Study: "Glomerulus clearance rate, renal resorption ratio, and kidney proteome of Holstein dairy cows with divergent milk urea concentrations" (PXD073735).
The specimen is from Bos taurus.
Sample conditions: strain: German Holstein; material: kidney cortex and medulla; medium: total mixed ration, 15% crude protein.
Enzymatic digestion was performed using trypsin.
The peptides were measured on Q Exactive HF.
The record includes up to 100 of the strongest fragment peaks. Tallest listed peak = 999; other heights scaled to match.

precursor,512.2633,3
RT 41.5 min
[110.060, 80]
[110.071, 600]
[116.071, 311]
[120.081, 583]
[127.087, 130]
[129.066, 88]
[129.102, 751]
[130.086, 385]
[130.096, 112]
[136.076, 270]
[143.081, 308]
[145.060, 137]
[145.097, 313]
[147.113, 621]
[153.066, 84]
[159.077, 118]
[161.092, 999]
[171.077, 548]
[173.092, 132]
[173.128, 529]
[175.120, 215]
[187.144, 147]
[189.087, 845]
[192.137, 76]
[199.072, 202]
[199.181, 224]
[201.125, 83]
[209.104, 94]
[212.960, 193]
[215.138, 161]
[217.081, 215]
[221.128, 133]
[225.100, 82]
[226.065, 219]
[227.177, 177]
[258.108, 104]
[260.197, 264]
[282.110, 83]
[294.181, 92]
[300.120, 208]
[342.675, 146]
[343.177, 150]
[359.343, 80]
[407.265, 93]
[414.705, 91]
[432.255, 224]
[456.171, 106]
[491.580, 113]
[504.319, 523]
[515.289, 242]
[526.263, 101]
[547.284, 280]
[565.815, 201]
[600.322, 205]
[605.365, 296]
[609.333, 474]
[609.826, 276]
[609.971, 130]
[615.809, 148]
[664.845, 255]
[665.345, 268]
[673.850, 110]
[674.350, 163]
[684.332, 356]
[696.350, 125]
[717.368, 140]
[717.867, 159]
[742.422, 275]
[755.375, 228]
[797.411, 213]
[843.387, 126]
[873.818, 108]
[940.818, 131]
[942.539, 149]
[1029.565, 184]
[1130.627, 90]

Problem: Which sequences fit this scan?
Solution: TSESTSSLHTPFLK
Reliability: secure, 99%

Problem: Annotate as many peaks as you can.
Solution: 110.071 imm. H, 120.081 imm. F, 129.102 y1-18, 130.086 y1-17, 147.113 y1, 161.092 a2, 171.077 b2-18, 173.128 internal-SL-28, 189.087 b2, 199.072 internal-SE-18, 201.125 internal-SL, 217.081 internal-SE, 260.197 y2, 294.181 y5-18^2+, 300.120 b3-18, 407.265 y3, 504.319 y4, 515.289 y9^2+, 565.815 y10^2+, 600.322 y11-18^2+, 605.365 y5, 609.333 y11^2+, 664.845 y12-18^2+, 665.345 y12-18^2+ isotope, 673.850 y12^2+, 674.350 y12^2+ isotope, 717.368 y13^2+, 717.867 y13^2+ isotope, 742.422 y6, 942.539 y8, 1029.565 y9, 1130.627 y10

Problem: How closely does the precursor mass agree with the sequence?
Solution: A theoretical m/z of 512.2631 puts the error at +0.4 ppm.

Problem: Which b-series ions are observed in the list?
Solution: b2.